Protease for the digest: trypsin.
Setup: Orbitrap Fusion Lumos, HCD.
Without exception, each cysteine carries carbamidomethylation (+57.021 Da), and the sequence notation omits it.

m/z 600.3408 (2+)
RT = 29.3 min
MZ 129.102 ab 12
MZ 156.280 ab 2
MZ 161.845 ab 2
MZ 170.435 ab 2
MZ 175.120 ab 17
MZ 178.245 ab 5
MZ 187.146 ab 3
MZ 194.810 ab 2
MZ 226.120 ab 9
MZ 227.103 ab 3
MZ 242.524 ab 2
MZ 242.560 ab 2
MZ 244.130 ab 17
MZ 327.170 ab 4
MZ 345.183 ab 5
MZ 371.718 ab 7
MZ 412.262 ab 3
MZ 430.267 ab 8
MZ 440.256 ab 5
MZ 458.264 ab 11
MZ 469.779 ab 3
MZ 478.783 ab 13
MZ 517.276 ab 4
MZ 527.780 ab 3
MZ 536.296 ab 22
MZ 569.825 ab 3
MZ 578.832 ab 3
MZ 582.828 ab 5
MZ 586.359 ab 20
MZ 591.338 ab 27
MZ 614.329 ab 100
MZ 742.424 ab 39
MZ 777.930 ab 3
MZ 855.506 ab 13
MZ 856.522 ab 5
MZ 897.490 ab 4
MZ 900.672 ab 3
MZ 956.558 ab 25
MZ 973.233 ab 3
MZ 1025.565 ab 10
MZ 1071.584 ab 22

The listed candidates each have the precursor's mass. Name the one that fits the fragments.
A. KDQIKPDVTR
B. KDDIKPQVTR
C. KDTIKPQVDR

Option: C; peptide: KDTIKPQVDR. The number of matched b and y ions is 7 for A, 7 for B and 14 for C.

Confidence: 99%
Peak assignments:
  175.12 y1
  226.12 b2-H2O
  227.10 b2-NH3
  244.13 b2
  327.17 b3-H2O
  371.72 y6++
  430.27 a4
  440.26 b4-H2O
  458.26 b4
  469.78 y8-H2O++
  478.78 y8++
  517.28 y4
  527.78 y9-NH3++
  536.30 y9++
  586.36 b5
  591.34 precursor-H2O++
  614.33 y5
  742.42 y6
  855.51 y7
  956.56 y8
  1025.57 b9
  1071.58 y9